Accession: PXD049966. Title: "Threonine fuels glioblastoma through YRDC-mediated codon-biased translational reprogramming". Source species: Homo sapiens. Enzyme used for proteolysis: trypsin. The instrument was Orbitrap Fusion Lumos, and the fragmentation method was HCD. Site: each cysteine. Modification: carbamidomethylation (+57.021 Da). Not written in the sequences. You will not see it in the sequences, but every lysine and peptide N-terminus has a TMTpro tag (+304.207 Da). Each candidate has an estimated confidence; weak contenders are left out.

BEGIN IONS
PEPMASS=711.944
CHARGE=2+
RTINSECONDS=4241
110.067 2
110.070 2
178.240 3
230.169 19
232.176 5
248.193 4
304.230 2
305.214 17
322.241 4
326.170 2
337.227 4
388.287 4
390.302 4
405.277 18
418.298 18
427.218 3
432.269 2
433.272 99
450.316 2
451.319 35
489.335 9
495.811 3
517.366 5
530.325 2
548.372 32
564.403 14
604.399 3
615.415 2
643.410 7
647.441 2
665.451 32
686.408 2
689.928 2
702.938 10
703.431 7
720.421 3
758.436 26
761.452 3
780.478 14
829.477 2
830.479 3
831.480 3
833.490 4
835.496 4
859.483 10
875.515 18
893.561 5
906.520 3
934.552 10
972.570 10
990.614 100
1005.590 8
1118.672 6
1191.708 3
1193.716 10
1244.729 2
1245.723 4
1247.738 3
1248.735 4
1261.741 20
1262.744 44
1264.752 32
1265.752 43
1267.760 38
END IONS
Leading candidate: QPLDTLK 50% / QPLDTIK 50%
The sequence fits with Ile and with Leu.
Precursor neutral mass: 1421.873 Da
Fragment matches, assuming the first:
- 305.21: tag ion
- 326.17: PLD internal
- 405.28: a1
- 427.22: PLDT internal
- 433.27: b1
- 451.32: y1
- 495.81: y6++
- 530.33: b2
- 564.40: y2
- 615.42: a3
- 643.41: b3
- 647.44: y3-H2O
- 665.45: y3
- 702.94: p-H2O++
- 703.43: p-NH3++
- 758.44: b4
- 780.48: y4
- 859.48: b5
- 893.56: y5
- 972.57: b6
- 990.61: y6